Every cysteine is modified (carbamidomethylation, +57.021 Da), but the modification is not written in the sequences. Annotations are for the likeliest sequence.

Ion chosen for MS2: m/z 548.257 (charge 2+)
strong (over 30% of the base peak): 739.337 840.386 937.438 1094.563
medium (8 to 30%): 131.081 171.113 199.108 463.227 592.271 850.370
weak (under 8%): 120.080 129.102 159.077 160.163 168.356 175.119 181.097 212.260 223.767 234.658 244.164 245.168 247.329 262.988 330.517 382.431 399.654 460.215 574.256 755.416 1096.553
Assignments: 175.119 y1 +R, 463.227 y4 +SSN, 592.271 y5 +E, 739.337 y6 +F, 840.386 y7 +T, 937.438 y8 +P, 159.077 b2 +SA, 574.256 y5-H2O, 460.215 y8-H2O++, 131.081 a2, 171.113 internal PT-CO, 181.097 internal PT-H2O, 199.108 internal PT, 120.080 immonium F
Top hit: SAPTFESSNR
Estimated probability: 99%
Modified residues: none
Explained intensity: 75%
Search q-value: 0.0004
From protein: Uncharacterized protein LOC113495595 isoform X1 (LOC113495595, A0A7E5VPD6)
Location: 133-142
Protein's organism: Trichoplusia ni
Precursor neutral mass: 1094.499 Da

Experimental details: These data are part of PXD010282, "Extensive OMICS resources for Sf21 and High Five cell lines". The study's record names Spodoptera frugiperda and Trichoplusia ni. Conditions of this sample: strain: High Five; material: cells; extract: tryptic peptides, high pH reversed-phase prefractionated; method: MaxQuant Andromeda peak list, HCD FTMS. Enzymatic digestion was performed using trypsin. These are deconvoluted peaks, so an ion of higher charge, the precursor included, can appear at its 1+ m/z.